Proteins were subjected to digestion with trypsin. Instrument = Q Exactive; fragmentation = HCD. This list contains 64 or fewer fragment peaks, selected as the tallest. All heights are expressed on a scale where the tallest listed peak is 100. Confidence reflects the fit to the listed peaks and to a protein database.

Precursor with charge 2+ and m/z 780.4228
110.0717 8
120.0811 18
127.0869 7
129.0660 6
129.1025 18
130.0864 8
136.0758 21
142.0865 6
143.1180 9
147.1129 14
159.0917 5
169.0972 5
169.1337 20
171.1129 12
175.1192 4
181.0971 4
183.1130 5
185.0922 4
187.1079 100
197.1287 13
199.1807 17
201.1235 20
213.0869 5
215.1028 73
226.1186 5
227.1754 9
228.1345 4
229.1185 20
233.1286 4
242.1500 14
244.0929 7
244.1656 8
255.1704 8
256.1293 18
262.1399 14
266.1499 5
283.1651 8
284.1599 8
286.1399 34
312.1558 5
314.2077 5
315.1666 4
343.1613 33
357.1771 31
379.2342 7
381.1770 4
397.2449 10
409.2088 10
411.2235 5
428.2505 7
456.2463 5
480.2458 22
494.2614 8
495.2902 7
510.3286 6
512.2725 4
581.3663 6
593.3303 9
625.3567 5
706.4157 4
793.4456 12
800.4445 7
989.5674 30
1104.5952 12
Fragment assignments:
mz,ion
147.11,y1 +K
262.14,y2 +D
409.21,y3 +F
480.25,y4 +A
593.33,y5 +I
706.42,y6 +L
793.45,y7 +S
989.57,y9 +PV
495.29,y9++
1104.60,y10 +D
215.10,b2 +DV
286.14,b3 +A
343.16,b4 +G
456.25,b5 +I
129.10,y1-H2O
130.09,y1-NH3
187.11,a2
315.17,a4
428.25,a5
129.07,int AG
143.12,int VA-CO
169.13,int PV-CO
171.11,int VA
183.11,int SL-H2O
185.09,int DP-CO
197.13,int PV
199.18,int LI-CO
201.12,int SL
213.09,int DP
227.18,int LI
228.13,int VAG
229.12,int ID
242.15,int AGI
266.15,int PVS-H2O
284.16,int PVS
312.16,int DPV
314.21,int SLI
357.18,int AGID
397.24,int PVSL
510.33,int PVSLI
581.37,int PVSLIA
120.08,imm F
Suggested sequence: DVAGIDPVSLIAFDK, probability 99%
Mods: none
Error: +4.3 ppm
Intensity explained: 81%
Measured neutral mass: 1558.831 Da